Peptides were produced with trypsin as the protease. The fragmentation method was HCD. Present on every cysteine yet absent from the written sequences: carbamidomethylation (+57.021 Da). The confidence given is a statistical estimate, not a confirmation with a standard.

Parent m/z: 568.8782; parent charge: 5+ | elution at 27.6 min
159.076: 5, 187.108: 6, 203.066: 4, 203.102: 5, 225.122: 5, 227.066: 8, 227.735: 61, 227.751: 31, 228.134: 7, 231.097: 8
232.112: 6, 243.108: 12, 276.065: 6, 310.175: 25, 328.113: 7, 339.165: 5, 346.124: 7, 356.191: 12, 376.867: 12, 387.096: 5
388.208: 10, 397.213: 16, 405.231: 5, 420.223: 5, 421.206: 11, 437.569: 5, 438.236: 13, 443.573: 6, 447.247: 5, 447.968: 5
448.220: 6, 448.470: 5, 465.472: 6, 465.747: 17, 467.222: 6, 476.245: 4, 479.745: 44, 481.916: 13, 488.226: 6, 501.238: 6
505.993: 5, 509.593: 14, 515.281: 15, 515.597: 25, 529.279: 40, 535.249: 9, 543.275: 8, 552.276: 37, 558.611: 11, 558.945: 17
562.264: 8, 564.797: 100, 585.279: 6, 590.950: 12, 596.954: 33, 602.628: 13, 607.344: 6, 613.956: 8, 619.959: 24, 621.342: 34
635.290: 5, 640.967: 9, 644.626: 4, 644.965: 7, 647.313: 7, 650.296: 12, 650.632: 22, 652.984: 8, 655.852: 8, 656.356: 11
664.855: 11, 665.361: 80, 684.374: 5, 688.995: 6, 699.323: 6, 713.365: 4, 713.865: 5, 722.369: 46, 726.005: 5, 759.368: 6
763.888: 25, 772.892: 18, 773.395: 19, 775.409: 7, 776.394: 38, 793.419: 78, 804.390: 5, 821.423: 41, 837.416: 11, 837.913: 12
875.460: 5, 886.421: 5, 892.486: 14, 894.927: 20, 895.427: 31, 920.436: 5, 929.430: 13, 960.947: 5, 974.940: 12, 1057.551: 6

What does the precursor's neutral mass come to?
The neutral mass is 2839.355 Da, from (m/z − 1.00728) × 5.

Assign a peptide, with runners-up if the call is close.
RPTIESHHVAISDTEDCVQLNQYK
ID confidence: 99%

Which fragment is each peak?
203.07: internal SD | 203.10: internal TE-CO | 228.13: internal VQ | 231.10: internal TE | 243.11: internal NQ | 276.07: internal DC | 310.18: y2 | 328.11: internal DTE-H2O | 346.12: internal DTE | 356.19: internal QLN | 376.87: b10 3+ | 397.21: y6 2+ | 420.22: y3-H2O | 421.21: y3-NH3 | 438.24: y3 | 443.57: b12 3+ | 467.22: internal IESH | 479.75: b8 2+ | 481.92: b13 3+ | 515.60: b14 3+ | 529.28: b9 2+ | 535.25: y4-NH3 | 552.28: y4 | 558.61: b15 3+ | 558.95: b15 3+ isotope | 564.80: b10 2+ | 596.95: b16 3+ | 621.34: b11 2+ | 650.30: b17 3+ | 650.63: b17 3+ isotope | 655.85: b12-H2O 2+ | 656.36: b12-H2O 2+ isotope | 664.86: b12 2+ | 665.36: y5 | 699.32: y11 2+ | 713.37: b13-H2O 2+ | 713.87: b13-H2O 2+ isotope | 722.37: b13 2+ | 726.01: b19 3+ | 763.89: b14-H2O 2+ | 772.89: b14 2+ | 773.40: b14 2+ isotope | 776.39: y6-NH3 | 793.42: y6 | 821.42: b7 | 837.42: b15 2+ | 837.91: b15 2+ isotope | 875.46: y7-NH3 | 886.42: b16-NH3 2+ | 892.49: y7 | 894.93: b16 2+ | 895.43: y23 3+ | 974.94: b17 2+ | 1057.55: b9

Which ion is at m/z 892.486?
It is y7 at m/z 892.486: the last 7 residues (VQLNQYK), charge 1+.

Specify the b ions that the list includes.
b7, b8, b9, b10, b11, b12, b13, b14, b15, b16, b17 and b19.